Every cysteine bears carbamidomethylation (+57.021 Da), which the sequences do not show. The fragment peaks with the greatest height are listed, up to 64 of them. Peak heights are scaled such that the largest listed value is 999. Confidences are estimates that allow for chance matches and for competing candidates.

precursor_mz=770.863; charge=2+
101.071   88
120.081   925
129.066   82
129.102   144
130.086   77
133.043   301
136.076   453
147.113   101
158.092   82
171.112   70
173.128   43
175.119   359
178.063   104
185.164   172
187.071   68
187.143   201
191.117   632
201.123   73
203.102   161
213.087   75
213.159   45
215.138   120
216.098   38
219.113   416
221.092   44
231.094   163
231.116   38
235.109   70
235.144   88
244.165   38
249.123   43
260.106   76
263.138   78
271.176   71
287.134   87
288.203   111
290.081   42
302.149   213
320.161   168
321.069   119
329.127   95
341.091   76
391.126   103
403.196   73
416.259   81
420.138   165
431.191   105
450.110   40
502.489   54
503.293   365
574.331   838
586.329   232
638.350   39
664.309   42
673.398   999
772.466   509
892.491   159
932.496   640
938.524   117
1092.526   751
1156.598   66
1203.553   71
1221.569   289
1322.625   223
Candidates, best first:
  AFTECCVVASQLR - 0.99
Elemental formula: C64H105N19O21S2
Calculated mass: 1539.7174 Da
Bonds covered: 11 of 12
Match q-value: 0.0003
From protein: Complement C5 (C5, P01031)
Species: Homo sapiens
Labelled peaks: 101.071 [imm. Q]; 120.081 [imm. F]; 133.043 [imm. C(cam)]; 158.092 [y1-17]; 171.112 [int. VA]; 175.119 [y1]; 191.117 [a2]; 216.098 [int. SQ]; 219.113 [b2]; 249.123 [int. FT]; 260.106 [int. CV]; 271.176 [y2-17]; 287.134 [int. ASQ]; 288.203 [y2]; 290.081 [int. EC]; 302.149 [b3-18]; 320.161 [b3]; 321.069 [int. CC]; 391.126 [int. TEC]; 416.259 [y3]; 420.138 [int. CCV]; 431.191 [b4-18]; 450.110 [int. ECC]; 503.293 [y4]; 574.331 [y5]; 673.398 [y6]; 772.466 [y7]; 932.496 [y8]; 1092.526 [y9]; 1203.553 [y10-18]; 1221.569 [y10]; 1322.625 [y11]

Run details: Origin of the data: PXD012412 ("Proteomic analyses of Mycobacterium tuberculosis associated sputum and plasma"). The study's record names Mycobacterium tuberculosis and Homo sapiens. Recorded for this sample: material: blood plasma; extract: FASP tryptic digest. The protease here was trypsin. MS instrument: Q Exactive | fragmentation: HCD.